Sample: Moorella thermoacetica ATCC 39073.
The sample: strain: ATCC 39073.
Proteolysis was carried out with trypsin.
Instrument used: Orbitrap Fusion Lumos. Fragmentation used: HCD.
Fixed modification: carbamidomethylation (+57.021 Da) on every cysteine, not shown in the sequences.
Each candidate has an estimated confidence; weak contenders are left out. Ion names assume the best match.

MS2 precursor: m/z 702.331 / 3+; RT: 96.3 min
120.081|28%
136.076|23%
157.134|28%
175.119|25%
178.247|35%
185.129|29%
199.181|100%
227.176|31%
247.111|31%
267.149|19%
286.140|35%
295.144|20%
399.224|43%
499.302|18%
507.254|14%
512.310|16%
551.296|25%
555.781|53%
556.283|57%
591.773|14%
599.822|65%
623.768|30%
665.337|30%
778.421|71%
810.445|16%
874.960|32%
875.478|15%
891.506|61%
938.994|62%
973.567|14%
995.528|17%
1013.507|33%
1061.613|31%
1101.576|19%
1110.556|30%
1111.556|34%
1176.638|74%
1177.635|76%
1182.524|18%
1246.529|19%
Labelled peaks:
175.119 y1 +R
1246.529 y10
623.768 y10++
185.129 b2 +AL
1182.524 y10-CH4SO
157.134 a2
120.081 imm. F
Putative peptide: ALIFGWGNPFDQHNM[Oxidation]ADR
Confidence: low
Probably mixed in: LIDGLIINFQTR, 2+, precursor 701.91. Ions: b2 227.176, b4 399.224, b5 512.310, y4 551.296, y5 665.337, y6 778.421, y7 891.506, y9 1061.613, y10 1176.638